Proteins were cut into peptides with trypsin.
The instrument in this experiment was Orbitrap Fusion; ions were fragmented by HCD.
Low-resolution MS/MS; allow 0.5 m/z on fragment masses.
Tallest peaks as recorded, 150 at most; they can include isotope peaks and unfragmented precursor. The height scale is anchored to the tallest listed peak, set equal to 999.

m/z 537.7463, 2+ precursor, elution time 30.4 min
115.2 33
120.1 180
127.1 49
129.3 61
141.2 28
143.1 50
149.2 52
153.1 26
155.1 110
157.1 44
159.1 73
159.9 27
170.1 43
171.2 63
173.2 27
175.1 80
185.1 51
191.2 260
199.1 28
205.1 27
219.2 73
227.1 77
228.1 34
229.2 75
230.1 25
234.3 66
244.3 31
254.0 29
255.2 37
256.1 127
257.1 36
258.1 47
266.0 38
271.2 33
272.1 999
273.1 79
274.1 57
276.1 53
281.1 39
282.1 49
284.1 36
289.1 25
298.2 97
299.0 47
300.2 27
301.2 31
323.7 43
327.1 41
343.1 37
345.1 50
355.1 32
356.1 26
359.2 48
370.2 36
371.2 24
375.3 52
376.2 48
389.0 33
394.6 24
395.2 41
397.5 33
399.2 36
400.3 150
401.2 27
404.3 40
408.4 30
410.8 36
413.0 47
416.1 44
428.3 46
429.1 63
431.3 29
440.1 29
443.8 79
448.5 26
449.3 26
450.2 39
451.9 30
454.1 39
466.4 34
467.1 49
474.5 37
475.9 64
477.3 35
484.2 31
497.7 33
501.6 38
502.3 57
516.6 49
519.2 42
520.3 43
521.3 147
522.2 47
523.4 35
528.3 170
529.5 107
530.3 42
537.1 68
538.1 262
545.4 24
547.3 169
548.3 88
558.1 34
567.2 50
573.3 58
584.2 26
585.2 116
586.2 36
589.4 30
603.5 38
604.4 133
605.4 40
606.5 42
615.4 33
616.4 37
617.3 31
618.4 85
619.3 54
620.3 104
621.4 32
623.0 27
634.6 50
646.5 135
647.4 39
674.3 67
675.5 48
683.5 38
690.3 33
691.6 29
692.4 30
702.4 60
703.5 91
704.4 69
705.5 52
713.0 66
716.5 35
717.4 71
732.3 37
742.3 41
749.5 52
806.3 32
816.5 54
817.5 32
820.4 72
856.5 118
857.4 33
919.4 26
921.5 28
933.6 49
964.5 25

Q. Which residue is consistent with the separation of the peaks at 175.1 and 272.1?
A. They sit 97.0 apart, and that matches proline (P) (residue mass 97.1).

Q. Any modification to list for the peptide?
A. None.

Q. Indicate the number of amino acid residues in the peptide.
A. It has 10 residues.

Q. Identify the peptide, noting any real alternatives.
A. AFGPEADDPR, very high, 99%

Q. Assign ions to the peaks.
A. y1 at 175.1, y2 at 272.1, y6 at 702.4, y7++ at 400.3, y8 at 856.5, b2 at 219.2, b3 at 276.1, b3-H2O at 258.1, a2 at 191.2, Imm-F at 120.1, y8 isotope at 857.4